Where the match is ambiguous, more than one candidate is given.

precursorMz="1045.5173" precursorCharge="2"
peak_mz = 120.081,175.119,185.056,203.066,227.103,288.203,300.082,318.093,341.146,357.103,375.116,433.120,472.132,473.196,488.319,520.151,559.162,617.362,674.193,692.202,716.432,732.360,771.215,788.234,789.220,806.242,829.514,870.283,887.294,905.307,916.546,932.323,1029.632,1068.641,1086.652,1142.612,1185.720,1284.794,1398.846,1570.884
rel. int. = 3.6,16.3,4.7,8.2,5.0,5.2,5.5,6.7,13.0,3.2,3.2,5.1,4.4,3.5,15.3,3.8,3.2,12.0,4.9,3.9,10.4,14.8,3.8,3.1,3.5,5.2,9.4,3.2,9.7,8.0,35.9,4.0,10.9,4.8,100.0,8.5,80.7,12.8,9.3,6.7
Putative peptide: DSDDSGDNVVGLSLVESLLR (confident)
Mods: none
Theoretical neutral mass: 2089.0175 Da
Mass error: +1.2 ppm
Bond coverage: 16 of 19
Protein match: tRNA (32-2'-O)-methyltransferase regulator THADA (LOC118267903, A0A9R0DP01)
Neutral mass: 2089.020 Da
Order not fixed by the main ion series: D1-S2, G6-D7, S17-L18
Labelled peaks: 1086.652 [y10], 1185.720 [y11], 916.546 [y8], 175.119 [y1], 488.319 [y4], 1284.794 [y12], 617.362 [y5], 1029.632 [y9], 716.432 [y6], 887.294 [b9-H2O], 829.514 [y7], 1398.846 [y13], 203.066 [b2], 905.307 [b9], 1570.884 [y15], 318.093 [b3], 300.082 [b3-H2O], 806.242 [b8], 288.203 [y2], 433.120 [b4], 674.193 [b7-H2O], 1068.641 [y10-H2O], 185.056 [b2-H2O], 692.202 [b7], 520.151 [b5], 789.220 [b8-NH3], 375.116 [int DDSG], 559.162 [b6-H2O], 788.234 [b8-H2O]

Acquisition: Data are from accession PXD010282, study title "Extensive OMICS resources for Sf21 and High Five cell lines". The study covers Spodoptera frugiperda and Trichoplusia ni. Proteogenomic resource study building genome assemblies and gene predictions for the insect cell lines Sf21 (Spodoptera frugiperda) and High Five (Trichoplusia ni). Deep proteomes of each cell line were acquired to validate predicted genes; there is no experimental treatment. Recorded for this sample: strain: Sf21; material: cells; extract: tryptic peptides, high pH reversed-phase prefractionated; method: MaxQuant Andromeda peak list, HCD FTMS. Proteolytic enzyme: trypsin. The software merged each recognised isotope cluster into one peak at charge 1.